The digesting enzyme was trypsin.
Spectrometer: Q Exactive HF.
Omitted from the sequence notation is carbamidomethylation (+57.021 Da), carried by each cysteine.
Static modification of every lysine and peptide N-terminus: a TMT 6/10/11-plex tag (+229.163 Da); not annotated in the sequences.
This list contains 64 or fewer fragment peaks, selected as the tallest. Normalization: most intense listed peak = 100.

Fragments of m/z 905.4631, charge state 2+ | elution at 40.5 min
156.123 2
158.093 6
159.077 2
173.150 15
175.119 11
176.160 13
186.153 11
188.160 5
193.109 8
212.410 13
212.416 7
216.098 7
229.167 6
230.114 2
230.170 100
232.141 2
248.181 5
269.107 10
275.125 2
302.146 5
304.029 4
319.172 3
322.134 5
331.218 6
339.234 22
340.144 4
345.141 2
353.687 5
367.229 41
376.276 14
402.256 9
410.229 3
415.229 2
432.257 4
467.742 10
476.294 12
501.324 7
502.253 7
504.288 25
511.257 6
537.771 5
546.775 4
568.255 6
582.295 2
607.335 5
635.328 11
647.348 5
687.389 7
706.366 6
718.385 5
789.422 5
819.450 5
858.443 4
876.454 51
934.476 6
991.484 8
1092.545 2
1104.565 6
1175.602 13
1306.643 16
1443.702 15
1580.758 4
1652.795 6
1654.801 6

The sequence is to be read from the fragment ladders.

Precursor m/z = 905.4631, charge = 2+, neutral mass = 1808.912 Da.

y series from the C-terminal end, starting value H2O + H+ (19.018):
y1 175.119: +156.101 = R
y2 232.141: +57.022 = G
y3 319.172: +87.031 = S
y4 432.257: +113.085 = L/I
y6 647.348: +215.091 = a gap, perhaps N + T, or Q + S
y7 718.385: +71.037 = A
y8 789.422: +71.037 = A
y9 876.454: +87.032 = S
y10 991.484: +115.030 = D
y11 1104.565: +113.081 = L/I
y12 1175.602: +71.037 = A
y13 1306.643: +131.041 = M
y14 1443.702: +137.059 = H
MH+ exceeds the last y ion by 366.22, corresponding to H with the terminal +229.16

The b ladder begins at 1.007 (a proton) and is read from the N-terminus:
b1 367.229: +366.222 = H with the terminal +229.16
b2 504.288: +137.059 = H
b3 635.328: +131.040 = M
b4 706.366: +71.038 = A
b5 819.450: +113.084 = L/I
b6 934.476: +115.026 = D
b8 1092.545: +158.069 = a gap, perhaps A + S, or G + T

Combined: HHMALDSAA[215.091 Da]LSGR. These steps give only the mass of each gap. L = Leu or Ile.

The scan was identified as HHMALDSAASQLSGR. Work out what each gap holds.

SQ accounts for the 215.091 gap (calc. 215.091).
Peptide mass: 1808.915 Da (calculated).

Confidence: very strong
Fragment ions: intact tag 230.170, y(9) 876.454, b(1) 367.229, b(2) 504.288, a(1) 339.234, y(13) 1306.643, y(14) 1443.702, y(12) 1175.602, a(2) 476.294, y(1) 175.119, b(3) 635.328, int HM 269.107, y(10) 991.484, b(7)-H2O 2+ 502.253, int SQ 216.098, y(11) 1104.565, b(4) 706.366, b(7) 2+ 511.257, b(6) 934.476, y(1)-NH3 158.093, y(6) 647.348, a(3) 607.335, b(8)-H2O 2+ 537.771, y(7) 718.385, y(3)-NH3 302.146, y(8) 789.422, b(5) 819.450, int HMA 340.144, y(4) 432.257, y(9)-H2O 858.443, b(8) 2+ 546.775, y(3) 319.172, y(2) 232.141, b(9) 2+ 582.295, y(4)-NH3 415.229, int SA 159.077, int DSAA 345.141, int SAA 230.114, b(8) 1092.545